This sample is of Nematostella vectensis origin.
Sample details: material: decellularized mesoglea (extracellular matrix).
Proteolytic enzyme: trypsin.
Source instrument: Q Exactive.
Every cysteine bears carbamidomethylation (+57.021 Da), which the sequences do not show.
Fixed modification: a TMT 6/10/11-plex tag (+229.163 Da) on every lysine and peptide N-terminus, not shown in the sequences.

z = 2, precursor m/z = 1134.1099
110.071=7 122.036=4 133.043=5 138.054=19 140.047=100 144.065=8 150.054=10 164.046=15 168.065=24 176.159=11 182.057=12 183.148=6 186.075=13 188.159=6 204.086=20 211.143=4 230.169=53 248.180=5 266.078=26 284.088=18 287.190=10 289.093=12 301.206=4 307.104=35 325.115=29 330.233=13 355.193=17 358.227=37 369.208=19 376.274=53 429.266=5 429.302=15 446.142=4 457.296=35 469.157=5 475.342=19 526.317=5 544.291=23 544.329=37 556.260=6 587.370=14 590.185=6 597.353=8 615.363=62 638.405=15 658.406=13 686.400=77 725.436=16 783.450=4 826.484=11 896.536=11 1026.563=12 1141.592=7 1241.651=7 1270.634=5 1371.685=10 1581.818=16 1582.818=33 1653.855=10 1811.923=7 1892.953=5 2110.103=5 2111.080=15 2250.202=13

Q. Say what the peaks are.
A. y1 +K = 376.274, y2 +V = 475.342, y3 +Y = 638.405, y4 +S = 725.436, y5 +T = 826.484, y7 +EA = 1026.563, y8 +D = 1141.592, y9 +E = 1270.634, y10 +T = 1371.685, y12 +PI = 1581.818, b1 +G = 287.190, b2 +A = 358.227, b3 +V = 457.296, b4 +S = 544.329, b5 +A = 615.363, b6 +A = 686.400, b7 +P = 783.450, b8 +I = 896.536, b11 +TED = 1241.651, y16-NH3 = 1892.953, b4-H2O = 526.317, b5-H2O = 597.353, a2 = 330.233, a3 = 429.302, a5 = 587.370, a6 = 658.406, internal-PI-CO = 183.148, internal-PI = 211.143, internal-PITED = 556.260, intact tag = 230.169

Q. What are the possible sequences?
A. GAVSAAPITEDEATSYVK, very high

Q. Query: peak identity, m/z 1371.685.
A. m/z 1371.685 is identified as y10, representing the last 10 residues (TEDEATSYVK), charge 1+.

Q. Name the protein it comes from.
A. Cyclic nucleotide-binding domain-containing protein (NEMVEDRAFT_v1g83866, A7RJW7), residues 91 to 108.

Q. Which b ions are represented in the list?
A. b1, b2, b3, b4, b5, b6, b7, b8 and b11.

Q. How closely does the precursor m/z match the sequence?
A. Taking 1134.1122 as the calculated m/z, the error equals -2.0 ppm.